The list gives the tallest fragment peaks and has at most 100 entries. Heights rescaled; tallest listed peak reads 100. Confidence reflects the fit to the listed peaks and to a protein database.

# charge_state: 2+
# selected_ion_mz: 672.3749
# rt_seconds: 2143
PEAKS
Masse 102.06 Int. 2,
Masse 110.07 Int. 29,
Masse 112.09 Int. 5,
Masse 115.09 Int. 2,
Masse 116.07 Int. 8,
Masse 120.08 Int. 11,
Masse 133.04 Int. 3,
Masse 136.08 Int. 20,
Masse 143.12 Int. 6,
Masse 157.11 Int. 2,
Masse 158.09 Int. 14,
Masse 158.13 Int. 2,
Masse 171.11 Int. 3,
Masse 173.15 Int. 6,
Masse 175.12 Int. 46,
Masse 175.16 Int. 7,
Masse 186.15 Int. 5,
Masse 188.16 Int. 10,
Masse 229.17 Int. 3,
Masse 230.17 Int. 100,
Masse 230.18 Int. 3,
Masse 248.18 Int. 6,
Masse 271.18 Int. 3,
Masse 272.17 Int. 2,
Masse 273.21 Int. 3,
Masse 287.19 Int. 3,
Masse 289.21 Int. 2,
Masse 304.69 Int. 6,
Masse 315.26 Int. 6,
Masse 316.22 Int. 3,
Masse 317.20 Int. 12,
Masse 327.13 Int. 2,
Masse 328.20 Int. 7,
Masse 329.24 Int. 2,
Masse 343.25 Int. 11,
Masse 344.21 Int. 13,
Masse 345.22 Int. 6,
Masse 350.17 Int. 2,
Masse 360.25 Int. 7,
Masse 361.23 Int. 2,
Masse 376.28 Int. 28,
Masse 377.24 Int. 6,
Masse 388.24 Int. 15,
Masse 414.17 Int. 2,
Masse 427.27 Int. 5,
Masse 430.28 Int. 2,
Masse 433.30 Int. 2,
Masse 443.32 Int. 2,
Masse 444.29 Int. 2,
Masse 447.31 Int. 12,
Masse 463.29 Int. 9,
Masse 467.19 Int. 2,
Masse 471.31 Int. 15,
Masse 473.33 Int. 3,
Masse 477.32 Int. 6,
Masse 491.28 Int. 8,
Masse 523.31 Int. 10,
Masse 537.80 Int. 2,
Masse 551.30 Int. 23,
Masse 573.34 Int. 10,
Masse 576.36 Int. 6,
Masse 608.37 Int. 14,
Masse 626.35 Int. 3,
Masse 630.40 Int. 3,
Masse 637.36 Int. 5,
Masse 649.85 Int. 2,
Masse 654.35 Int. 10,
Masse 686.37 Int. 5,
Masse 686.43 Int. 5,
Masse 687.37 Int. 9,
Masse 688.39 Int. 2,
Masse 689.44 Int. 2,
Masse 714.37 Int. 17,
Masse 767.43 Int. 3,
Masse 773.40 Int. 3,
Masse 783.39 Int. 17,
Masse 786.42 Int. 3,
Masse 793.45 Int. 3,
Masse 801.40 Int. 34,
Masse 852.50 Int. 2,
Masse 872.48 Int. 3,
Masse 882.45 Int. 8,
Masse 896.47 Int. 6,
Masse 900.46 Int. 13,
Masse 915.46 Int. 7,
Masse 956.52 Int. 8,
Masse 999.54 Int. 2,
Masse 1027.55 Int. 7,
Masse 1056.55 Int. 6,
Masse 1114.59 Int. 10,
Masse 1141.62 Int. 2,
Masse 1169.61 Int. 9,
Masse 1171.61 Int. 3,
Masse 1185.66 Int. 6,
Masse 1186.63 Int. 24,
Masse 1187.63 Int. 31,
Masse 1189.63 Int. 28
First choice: (tmt)-SAYYSVVGLR (0.99)
Modifications: a TMT 6/10/11-plex tag on the N-terminus | Molecular formula: C59[13C]4H99N14[15N]O17 | Theoretical neutral mass: 1342.7448 Da | Precursor mass error: -7.1 ppm | Matched intensity: 48% | Backbone bonds with an ion: 9 of 9 | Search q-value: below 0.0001 | From protein: Dolichyl-diphosphooligosaccharide--protein glycosyltransferase subunit 2 isoform X1 (rpn2, A0AC58GPH3) | Protein positions: 48-57 | Precursor neutral mass: 1342.735 Da | Stretches of unproven order: none
Marked peaks:
mz,ion
112.09,immonium R-NH3
136.08,immonium Y
157.11,y1-H2O
158.09,y1-NH3
175.12,y1
230.17,tag ion
271.18,y2-NH3
289.21,a1
317.20,b1
328.20,y3-NH3
345.22,y3
350.17,internal YSV
360.25,a2
388.24,b2
414.17,internal YYS
427.27,y4-NH3
444.29,y4
523.31,a3
551.30,b3
630.40,y6
686.37,a4
714.37,b4
773.40,a5
783.39,b5-H2O
793.45,y7
801.40,b5
872.48,a6
882.45,b6-H2O
900.46,b6
956.52,y8
999.54,b7
1027.55,y9
1056.55,b8

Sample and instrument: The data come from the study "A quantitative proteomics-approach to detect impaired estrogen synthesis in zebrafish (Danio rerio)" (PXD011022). The sample originates from Danio rerio. The sample: material: testis; time: 21 days exposure. Protein digestion was performed with trypsin. The spectra were recorded on Q Exactive.